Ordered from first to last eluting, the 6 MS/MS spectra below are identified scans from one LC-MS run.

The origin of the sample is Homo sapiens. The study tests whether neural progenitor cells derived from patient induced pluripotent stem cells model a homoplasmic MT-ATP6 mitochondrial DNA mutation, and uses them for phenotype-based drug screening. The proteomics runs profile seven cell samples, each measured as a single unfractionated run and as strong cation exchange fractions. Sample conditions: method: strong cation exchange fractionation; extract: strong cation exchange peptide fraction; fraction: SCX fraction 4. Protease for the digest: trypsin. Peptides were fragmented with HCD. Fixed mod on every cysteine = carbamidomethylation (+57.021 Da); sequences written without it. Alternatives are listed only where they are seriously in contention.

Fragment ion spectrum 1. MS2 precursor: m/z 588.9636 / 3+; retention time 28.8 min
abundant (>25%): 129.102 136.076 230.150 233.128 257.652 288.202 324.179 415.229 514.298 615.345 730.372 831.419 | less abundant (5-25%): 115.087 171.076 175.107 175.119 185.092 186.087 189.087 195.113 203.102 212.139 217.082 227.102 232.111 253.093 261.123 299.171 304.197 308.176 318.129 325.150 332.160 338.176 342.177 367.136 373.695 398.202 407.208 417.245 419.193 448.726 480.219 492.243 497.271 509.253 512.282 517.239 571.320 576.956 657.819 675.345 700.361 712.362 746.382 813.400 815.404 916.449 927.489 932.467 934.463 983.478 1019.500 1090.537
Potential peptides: {"TKGQPYASTTDTPELR": 0.98}
Modifications: none | Precursor neutral mass: 1763.869 Da
Annotated peaks:
- y1 +R, 175.12
- y2 +L, 288.20
- y3 +E, 417.25
- y4 +P, 514.30
- y4++, 257.65
- y5 +T, 615.35
- y5++, 308.18
- y6 +D, 730.37
- y7 +T, 831.42
- y8 +T, 932.47
- y9 +S, 1019.50
- y10 +A, 1090.54
- b2 +TK, 230.15
- b4 +GQ, 415.23
- b5 +P, 512.28
- b6 +Y, 675.35
- b6++, 338.18
- b7 +A, 746.38
- b7++, 373.70
- b9 +ST, 934.46
- y4-NH3, 497.27
- y5-H2O++, 299.17
- y6-H2O, 712.36
- y7-H2O++, 407.21
- b2-H2O, 212.14
- b4-NH3, 398.20
- b8-H2O, 815.40
- b9-H2O, 916.45
- b10-H2O++, 509.25
- int. ST-H2O, 171.08
- int. TT-CO, 175.11
- int. TT-H2O, 185.09
- int. GQ, 186.09
- int. ST, 189.09
- int. TT, 203.10
- int. TD, 217.08
- int. PE, 227.10
- int. PY-CO, 233.13
- int. PY, 261.12
- int. TTD, 318.13
- int. PYA, 332.16
- int. PYAS, 419.19
- imm(Y), 136.08

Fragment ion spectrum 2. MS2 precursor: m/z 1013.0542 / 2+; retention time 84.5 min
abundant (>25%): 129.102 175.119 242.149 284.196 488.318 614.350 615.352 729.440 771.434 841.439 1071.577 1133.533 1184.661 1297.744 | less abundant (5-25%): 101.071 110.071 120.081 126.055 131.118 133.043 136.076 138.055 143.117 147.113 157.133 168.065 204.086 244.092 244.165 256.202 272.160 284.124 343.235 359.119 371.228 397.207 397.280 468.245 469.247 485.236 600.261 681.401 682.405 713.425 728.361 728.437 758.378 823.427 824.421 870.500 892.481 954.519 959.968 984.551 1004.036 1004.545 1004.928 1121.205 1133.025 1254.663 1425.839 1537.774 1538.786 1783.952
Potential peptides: {"LQNEDKIISNVPADSLIR": 0.99}
Modifications: none | Precursor neutral mass: 2024.094 Da
Annotated peaks:
- y1 +R, 175.12
- y4 +SLI, 488.32
- y7 +PAD, 771.43
- y8 +V, 870.50
- y9 +N, 984.55
- y10 +S, 1071.58
- y11 +I, 1184.66
- y12 +I, 1297.74
- y13 +K, 1425.84
- y13++, 713.43
- y16 +NED, 1783.95
- y16++, 892.48
- b2 +LQ, 242.15
- b4 +NE, 485.24
- b5 +D, 600.26
- b6 +K, 728.36
- b7 +I, 841.44
- b8 +I, 954.52
- b11 +SNV, 1254.66
- b14 +PAD, 1537.77
- b7-H2O, 823.43
- b7-NH3, 824.42
- precursor-NH3++, 1004.55
- int. NE, 244.09
- int. PAD, 284.12
- int. NED, 359.12
- imm(Q), 101.07
- b14 13C, 1538.79

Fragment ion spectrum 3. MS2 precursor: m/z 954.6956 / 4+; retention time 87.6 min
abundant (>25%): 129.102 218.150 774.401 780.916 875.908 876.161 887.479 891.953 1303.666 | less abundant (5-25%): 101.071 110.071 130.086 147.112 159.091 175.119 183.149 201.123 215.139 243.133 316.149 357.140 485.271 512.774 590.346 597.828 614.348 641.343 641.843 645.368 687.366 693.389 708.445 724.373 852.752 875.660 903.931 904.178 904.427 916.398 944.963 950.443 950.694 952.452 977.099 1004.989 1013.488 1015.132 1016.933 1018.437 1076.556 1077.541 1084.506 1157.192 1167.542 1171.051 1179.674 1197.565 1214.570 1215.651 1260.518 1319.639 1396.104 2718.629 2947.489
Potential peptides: {"SDLPGSDKDTEDGSAWKQDPFQESGLHLSPTAAEAK isolated at M+1": 0.90}
Modifications: none | Precursor neutral mass: 3814.753 Da (M+1 peak)
Annotated peaks:
- y1 +K, 147.11
- y2 +A, 218.15
- y7, 687.37
- y8 +S, 774.40
- y9 +L, 887.48
- y10++ +H, 512.77
- y12++ +GL, 597.83
- y13++ +S, 641.34
- y17++, 891.95
- y19++ +QD, 1013.49
- y20++ +K, 1077.54
- y33++++, 875.66
- y34++++ +L, 903.93
- b3 +SDL, 316.15
- b12, 1260.52
- b19++, 1016.93
- b26++, 1396.10
- y1-H2O, 129.10
- y1-NH3, 130.09
- y2-NH3, 201.12
- y19-NH3++, 1004.99
- int. PGSD, 357.14
- imm(Q), 101.07
- imm(H), 110.07
- imm(W), 159.09
- y13++ 13C, 641.84
- y33++++ 13C, 875.91
- y33++++ 13C2, 876.16
- y34++++ 13C, 904.18
- y34++++ 13C2, 904.43

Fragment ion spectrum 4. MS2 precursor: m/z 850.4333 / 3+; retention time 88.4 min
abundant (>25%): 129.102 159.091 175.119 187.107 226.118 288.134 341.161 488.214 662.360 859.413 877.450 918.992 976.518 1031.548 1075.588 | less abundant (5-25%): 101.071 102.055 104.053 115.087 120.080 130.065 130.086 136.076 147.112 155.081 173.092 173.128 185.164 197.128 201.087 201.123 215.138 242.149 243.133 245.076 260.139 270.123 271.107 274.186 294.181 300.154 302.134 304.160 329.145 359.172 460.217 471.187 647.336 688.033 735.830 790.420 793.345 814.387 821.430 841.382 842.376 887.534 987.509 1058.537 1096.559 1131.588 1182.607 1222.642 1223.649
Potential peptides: {"WTAEPQPGALQAQLAKPDLTEER": 0.90}
Modifications: none | Precursor neutral mass: 2548.278 Da
Annotated peaks:
- y1 +R, 175.12
- y2 +E, 304.16
- y5 +LTE, 647.34
- y7 +PD, 859.41
- y8 +K, 987.51
- y9 +A, 1058.54
- y17++, 918.99
- y19++ +PQ, 1031.55
- y21++ +AE, 1131.59
- b2 +WT, 288.13
- b3 +A, 359.17
- b4 +E, 488.21
- b2-H2O, 270.12
- b3-H2O, 341.16
- b7-NH3, 793.35
- a2, 260.14
- a4, 460.22
- int. PG, 155.08
- int. TA, 173.09
- int. LT-H2O, 197.13
- int. AE, 201.09
- int. LT, 215.14
- int. PQ, 226.12
- int. LQ, 242.15
- int. TAE, 302.13
- imm(Q), 101.07
- imm(E), 102.06
- imm(W), 159.09

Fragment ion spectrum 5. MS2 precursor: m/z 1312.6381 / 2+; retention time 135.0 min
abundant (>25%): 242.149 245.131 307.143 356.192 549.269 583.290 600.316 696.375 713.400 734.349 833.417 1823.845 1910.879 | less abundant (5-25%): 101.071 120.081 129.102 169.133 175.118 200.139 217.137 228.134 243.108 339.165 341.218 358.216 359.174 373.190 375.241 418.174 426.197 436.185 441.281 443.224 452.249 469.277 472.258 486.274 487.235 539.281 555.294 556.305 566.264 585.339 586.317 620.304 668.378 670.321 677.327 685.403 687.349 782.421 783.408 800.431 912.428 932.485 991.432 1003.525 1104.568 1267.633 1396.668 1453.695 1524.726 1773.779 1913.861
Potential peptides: {"LMLQNISPSDAGEYTAVVGQLECK isolated at M+1": 0.90}
Modifications: only the fixed ones | Precursor neutral mass: 2623.262 Da (M+1 peak)
Annotated peaks:
- y2 +CK, 307.14
- y3 +E, 436.19
- y4 +L, 549.27
- y5 +Q, 677.33
- y6 +G, 734.35
- y7 +V, 833.42
- y8 +V, 932.49
- y9 +A, 1003.53
- y10 +T, 1104.57
- y11 +Y, 1267.63
- y12 +E, 1396.67
- y13 +G, 1453.70
- y14 +A, 1524.73
- y17 +PSD, 1823.85
- y17++, 912.43
- y18 +S, 1910.88
- b2 +LM, 245.13
- b3 +L, 358.22
- b4 +Q, 486.27
- b5 +N, 600.32
- b6 +I, 713.40
- b7 +S, 800.43
- y1-H2O, 129.10
- y3-H2O, 418.17
- b5-NH3, 583.29
- b6-NH3, 696.38
- b7-H2O, 782.42
- b7-NH3, 783.41
- a2, 217.14
- a6, 685.40
- int. NI-CO, 200.14
- int. NI, 228.13
- int. LQ, 242.15
- int. QN, 243.11
- int. LQN, 356.19
- int. MLQ, 373.19
- int. QNIS, 443.22
- int. LQNI, 469.28
- int. MLQN, 487.24
- imm(Q), 101.07

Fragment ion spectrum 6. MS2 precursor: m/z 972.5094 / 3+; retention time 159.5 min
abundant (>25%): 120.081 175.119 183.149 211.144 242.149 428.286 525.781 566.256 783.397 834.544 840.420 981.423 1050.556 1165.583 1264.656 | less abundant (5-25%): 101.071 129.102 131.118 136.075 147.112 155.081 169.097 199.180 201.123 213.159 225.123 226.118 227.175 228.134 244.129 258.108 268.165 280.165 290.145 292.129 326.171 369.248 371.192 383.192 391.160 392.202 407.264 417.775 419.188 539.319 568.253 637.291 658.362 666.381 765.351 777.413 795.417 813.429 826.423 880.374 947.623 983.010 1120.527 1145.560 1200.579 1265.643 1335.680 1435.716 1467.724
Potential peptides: {"N(+0.98)KFGCGPPVEIGPILAVDPLGPPTSPER": 0.90}
Modifications: deamidation on N1 | Precursor neutral mass: 2914.506 Da
Annotated peaks:
- y1 +R, 175.12
- y7, 783.40
- y7++, 392.20
- y8 +G, 840.42
- y10 +PL, 1050.56
- y10++, 525.78
- y11 +D, 1165.58
- y12 +V, 1264.66
- y13 +A, 1335.68
- b2 +N(+0.98)K, 244.13
- b11, 1200.58
- b14 +GPI, 1467.72
- b16++ +LA, 826.42
- b2-H2O, 226.12
- int. IGP, 268.17
- int. PVE, 326.17
- int. AVDP, 383.19
- imm(F), 120.08